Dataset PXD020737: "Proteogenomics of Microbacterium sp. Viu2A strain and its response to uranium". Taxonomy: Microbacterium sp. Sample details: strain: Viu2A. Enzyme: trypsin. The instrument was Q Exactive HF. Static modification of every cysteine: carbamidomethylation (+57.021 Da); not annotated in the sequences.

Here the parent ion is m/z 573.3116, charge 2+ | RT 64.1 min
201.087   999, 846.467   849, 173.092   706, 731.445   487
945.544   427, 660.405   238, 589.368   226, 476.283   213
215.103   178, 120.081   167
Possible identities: {"AEVDAALSTLR": "99%"}
Modifications: none; Monoisotopic mass: 1144.6088 Da; Precursor error: -0.1 ppm; Explained intensity: 96%; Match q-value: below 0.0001; Order taken from the database: A1-E2, S8-R11
Labelled peaks:
173.092	a2
201.087	b2
215.103	VD internal
476.283	y4
589.368	y5
660.405	y6
731.445	y7
846.467	y8
945.544	y9